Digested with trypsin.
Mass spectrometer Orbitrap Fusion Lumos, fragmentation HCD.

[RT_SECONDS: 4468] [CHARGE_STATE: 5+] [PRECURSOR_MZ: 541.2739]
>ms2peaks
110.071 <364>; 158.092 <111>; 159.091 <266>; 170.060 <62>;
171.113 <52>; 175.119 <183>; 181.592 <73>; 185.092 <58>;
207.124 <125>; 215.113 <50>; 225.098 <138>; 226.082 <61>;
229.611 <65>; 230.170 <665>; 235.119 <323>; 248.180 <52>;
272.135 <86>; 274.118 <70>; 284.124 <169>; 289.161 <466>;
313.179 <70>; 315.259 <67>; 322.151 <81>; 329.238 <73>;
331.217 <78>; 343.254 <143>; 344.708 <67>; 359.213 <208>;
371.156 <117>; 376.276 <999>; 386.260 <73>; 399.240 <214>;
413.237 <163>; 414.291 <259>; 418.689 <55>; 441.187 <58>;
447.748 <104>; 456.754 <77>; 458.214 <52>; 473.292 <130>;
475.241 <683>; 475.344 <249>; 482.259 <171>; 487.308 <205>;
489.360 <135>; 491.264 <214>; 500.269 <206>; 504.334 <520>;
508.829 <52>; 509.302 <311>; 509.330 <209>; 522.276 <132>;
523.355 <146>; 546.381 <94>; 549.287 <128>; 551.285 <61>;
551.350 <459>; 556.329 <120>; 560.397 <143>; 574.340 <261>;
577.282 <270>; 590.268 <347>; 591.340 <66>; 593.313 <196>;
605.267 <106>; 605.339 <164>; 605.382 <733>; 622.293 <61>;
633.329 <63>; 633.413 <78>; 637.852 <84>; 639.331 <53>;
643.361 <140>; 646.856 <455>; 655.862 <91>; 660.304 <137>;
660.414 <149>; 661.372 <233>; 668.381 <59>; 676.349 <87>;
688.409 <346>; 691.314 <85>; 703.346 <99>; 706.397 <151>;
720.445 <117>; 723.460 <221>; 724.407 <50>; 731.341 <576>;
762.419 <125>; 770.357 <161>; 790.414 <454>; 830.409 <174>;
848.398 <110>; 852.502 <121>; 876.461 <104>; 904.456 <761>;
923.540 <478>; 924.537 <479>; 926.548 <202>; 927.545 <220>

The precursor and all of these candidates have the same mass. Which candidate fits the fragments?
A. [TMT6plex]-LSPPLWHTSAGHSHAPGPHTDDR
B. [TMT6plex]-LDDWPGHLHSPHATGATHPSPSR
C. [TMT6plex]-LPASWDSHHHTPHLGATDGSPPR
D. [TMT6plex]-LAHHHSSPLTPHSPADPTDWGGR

Candidate D.

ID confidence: almost certain, 99%
Assignments: 110.07 [Imm-H] | 158.09 [y1-NH3] | 159.09 [Imm-W] | 175.12 [y1] | 215.11 [y2-NH3] | 229.61 [y4-NH3(2+)] | 230.17 [cleaved tag] | 272.14 [y3-NH3] | 284.12 [internal-PAD] | 289.16 [y3] | 315.26 [a1] | 322.15 [internal-PHS] | 343.25 [b1] | 344.71 [b4(2+)] | 371.16 [internal-SPAD] | 413.24 [b5(2+)] | 414.29 [b2] | 447.75 [b6-H2O(2+)] | 456.75 [b6(2+)] | 458.21 [y4-NH3] | 475.24 [y4] | 491.26 [b7-H2O(2+)] | 500.27 [b7(2+)] | 523.36 [a3] | 551.35 [b3] | 590.27 [y5] | 605.27 [internal-PHSPAD] | 605.34 [b9(2+)] | 646.86 [b10-H2O(2+)] | 655.86 [b10(2+)] | 660.41 [a4] | 688.41 [b4] | 691.31 [y6] | 770.36 [y7-H2O]